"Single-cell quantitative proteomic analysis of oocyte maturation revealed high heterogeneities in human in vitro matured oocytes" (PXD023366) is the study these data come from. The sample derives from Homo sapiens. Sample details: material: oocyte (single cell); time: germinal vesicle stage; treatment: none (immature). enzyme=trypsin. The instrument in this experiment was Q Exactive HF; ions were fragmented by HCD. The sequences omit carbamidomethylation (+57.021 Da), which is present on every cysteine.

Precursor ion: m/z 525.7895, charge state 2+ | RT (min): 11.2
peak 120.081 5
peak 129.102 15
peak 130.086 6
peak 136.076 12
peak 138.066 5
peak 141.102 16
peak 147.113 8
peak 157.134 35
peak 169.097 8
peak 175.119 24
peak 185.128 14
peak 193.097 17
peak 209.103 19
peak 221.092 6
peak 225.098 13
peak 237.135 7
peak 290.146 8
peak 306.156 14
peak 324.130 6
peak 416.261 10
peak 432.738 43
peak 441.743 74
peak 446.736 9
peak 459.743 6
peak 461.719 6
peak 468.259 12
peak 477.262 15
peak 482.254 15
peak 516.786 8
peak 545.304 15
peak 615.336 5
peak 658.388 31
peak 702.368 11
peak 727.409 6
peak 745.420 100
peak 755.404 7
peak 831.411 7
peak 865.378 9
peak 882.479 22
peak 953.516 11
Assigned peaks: y6 = 745.420, y7^2 = 441.743, y7-H2O^2 = 432.738, y5 = 658.388, y1 = 175.119, y7 = 882.479, internal AH = 209.103, a2 = 141.102, y4 = 545.304, y8^2 = 477.262, b3 = 306.156, internal HS = 225.098, y8-H2O^2 = 468.259, y8 = 953.516, y3 = 416.261, b2 = 169.097, precursor-H2O^2 = 516.786, y6-H2O = 727.409
Ranking:
* PAHSLEQLR: high
Modified residues: none | Formula: C45H75N15O14 | Explained intensity: 67% | Backbone bonds with an ion: 7 of 8 | Protein match: Oocyte-expressed protein homolog (OOEP, A6NGQ2) | Residues: 17-25 | Measured neutral mass: 1049.564 Da | Specificity: one end was not made by the enzyme | Order taken from the database: Q7-L8